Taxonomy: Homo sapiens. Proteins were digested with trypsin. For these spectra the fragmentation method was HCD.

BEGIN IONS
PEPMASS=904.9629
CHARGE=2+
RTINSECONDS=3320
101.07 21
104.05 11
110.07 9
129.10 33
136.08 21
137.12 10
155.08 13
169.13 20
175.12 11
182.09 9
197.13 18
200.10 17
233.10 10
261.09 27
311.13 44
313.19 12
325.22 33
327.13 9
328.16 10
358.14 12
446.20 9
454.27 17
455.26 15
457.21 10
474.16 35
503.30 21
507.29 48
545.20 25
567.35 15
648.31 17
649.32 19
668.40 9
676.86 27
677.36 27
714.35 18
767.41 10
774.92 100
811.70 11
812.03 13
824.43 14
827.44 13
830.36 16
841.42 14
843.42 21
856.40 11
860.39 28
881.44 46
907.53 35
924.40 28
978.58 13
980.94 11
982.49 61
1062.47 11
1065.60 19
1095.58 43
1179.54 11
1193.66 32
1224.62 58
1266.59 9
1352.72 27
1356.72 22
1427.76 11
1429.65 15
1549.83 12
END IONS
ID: MEPVKELTGGGTTFSVR (confidence 0.99)
Mods: none | Elemental formula: C78H129N21O26S | Explained intensity: 44% | Precursor neutral mass: 1807.911 Da
Identified fragments: 774.92 is y15++, 982.49 is y10, 1224.62 is y12, 881.44 is y9, 1095.58 is y11, 325.22 is int. PVK, 677.36 is y13++ isotope, 261.09 is b2, 1352.72 is y13, 676.86 is y13++, 714.35 is b6, 454.27 is int. EPVK, 567.35 is int. PVKEL, 824.43 is y8, 827.44 is b7, 358.14 is b3, 104.05 is Imm-M, 175.12 is y1, 233.10 is a2, 767.41 is y7, 457.21 is b4, 668.40 is int. PVKELT